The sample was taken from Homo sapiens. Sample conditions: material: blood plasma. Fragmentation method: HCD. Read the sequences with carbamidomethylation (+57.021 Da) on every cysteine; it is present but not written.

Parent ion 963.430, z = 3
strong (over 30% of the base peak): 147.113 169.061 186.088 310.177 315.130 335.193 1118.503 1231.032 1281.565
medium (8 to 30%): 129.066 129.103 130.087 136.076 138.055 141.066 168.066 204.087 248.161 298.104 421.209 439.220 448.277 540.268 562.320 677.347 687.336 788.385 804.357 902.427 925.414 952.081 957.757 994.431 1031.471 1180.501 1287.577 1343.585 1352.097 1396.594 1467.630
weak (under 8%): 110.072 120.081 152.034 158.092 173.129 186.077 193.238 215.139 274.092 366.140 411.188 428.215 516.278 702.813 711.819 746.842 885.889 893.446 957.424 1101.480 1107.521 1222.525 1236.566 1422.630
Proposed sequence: (+43.01)-LSSFIDKGQELCADYSENTFTEYK
Conf.: 90%
Elemental formula: C126H186N30O46S
Monoisotopic mass: 2887.2858 Da
Protein: Vitamin D-binding protein (GC, P02774)
Taxon: Homo sapiens
Neutral mass: 2887.268 Da
Order not shown by the fragments: L1-C12
Peak annotations: F immonium 120.081, a1 129.103, y1-17 130.087, Y immonium 136.076, y1 147.113, int(GQ-28) 158.092, int(GQ) 186.088, y2 310.177, int(GQE) 315.130, y3-18 421.209, int(GQEL) 428.215, y3 439.220, y4 540.268, y5 687.336, y6 788.385, y7 902.427, precursor-17^3+ 957.757, y8 1031.471, b19^2+ 1101.480, y9 1118.503, y10 1281.565, y11 1396.594, y12 1467.630